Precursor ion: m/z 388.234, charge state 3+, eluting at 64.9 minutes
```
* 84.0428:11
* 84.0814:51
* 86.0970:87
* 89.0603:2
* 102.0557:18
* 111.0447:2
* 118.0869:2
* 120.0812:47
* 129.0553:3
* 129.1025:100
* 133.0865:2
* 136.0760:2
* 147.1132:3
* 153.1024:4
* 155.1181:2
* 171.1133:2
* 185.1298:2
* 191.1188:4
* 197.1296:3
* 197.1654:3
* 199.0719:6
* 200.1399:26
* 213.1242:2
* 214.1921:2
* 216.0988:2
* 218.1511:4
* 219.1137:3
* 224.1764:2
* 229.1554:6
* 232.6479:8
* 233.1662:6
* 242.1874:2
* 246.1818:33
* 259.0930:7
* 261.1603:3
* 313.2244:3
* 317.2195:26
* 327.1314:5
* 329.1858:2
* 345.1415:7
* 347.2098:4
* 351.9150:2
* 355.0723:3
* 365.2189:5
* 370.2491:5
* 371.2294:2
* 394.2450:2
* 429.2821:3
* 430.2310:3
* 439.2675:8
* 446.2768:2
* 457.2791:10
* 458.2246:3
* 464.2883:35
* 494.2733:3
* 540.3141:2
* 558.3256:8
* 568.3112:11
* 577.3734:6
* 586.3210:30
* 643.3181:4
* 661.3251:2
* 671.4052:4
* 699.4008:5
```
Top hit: KLAGSELFAKV
Confidence: 0.99
Other possibilities: nothing close
Modifications: none | Explained intensity: 70% | Bonds covered: 9 of 10 | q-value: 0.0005 | Source protein: Zinc finger CCCH domain-containing protein 13 (ZC3H13, Q5T200) | Organism: Homo sapiens | Precursor neutral mass: 1161.680 Da
Ion assignments: 118.09 y1, 246.18 y2, 317.22 y3, 464.29 y4, 232.65 y4(2+), 577.37 y5, 242.19 b2, 313.22 b3, 370.25 b4, 457.28 b5, 586.32 b6, 699.40 b7, 229.16 y2-17, 446.28 y4-18, 224.18 b2-18, 439.27 b5-18, 568.31 b6-18, 214.19 a2, 429.28 a5, 558.33 a6, 185.13 int(LA), 191.12 int(FA-28), 200.14 int(AK), 216.10 int(AGS), 219.11 int(FA), 233.17 int(LF-28), 261.16 int(LF), 329.19 int(LAGS), 345.14 int(AGSE), 347.21 int(FAK), 84.08 immonium K-17, 86.10 immonium L/I, 102.06 immonium E, 120.08 immonium F

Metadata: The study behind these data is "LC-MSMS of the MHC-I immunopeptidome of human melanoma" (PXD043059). The material is from Homo sapiens. Sample details: extract: MHC class I immunoprecipitated peptides. Digestion: none; peptides measured without protease treatment. Measured on orbitrap.